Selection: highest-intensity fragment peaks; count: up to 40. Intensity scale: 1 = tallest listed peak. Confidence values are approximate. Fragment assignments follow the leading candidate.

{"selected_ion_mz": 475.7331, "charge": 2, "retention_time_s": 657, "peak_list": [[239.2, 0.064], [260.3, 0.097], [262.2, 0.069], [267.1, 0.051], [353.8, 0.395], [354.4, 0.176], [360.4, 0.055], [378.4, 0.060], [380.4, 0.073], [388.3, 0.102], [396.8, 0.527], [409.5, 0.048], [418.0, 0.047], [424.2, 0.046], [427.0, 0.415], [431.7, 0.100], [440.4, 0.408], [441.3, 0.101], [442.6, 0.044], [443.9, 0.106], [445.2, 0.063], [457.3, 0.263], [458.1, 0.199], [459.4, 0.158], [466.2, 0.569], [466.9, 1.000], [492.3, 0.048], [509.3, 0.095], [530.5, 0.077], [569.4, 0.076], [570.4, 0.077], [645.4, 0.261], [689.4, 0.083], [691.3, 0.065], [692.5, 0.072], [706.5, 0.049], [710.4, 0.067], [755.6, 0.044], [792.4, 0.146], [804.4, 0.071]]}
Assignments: y2 +LK at 260.3 | y3 +Q at 388.3 | y4 +A at 459.4 | y5 +A at 530.5 | y6 +D at 645.4 | y7 +M(ox) at 792.4 | y7²⁺ at 396.8 | y8²⁺ +S at 440.4 | b5 at 492.3 | b7 +AQ at 691.3 | b8 +L at 804.4 | precursor-H2O²⁺ at 466.9
Peptide call: ASM(ox)DAAQLK, secure
Bond coverage: 8 of 8; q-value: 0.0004; Neutral mass: 949.452 Da

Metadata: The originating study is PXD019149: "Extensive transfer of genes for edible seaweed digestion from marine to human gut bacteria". Derived from Bacteroides thetaiotaomicron. Bacteroides thetaiotaomicron strain 3731 was grown on seaweed-derived carrageenan or galactose as the sole carbon source, in triplicate. Soluble, secreted and membrane proteomes were enriched and analysed by LC-MS/MS to find proteins used in seaweed polysaccharide degradation. Conditions of this sample: strain: 3731. Protease for the digest: trypsin. These are CID spectra acquired on LTQ Orbitrap Classic. Expect fragment mass errors of up to 0.5 m/z.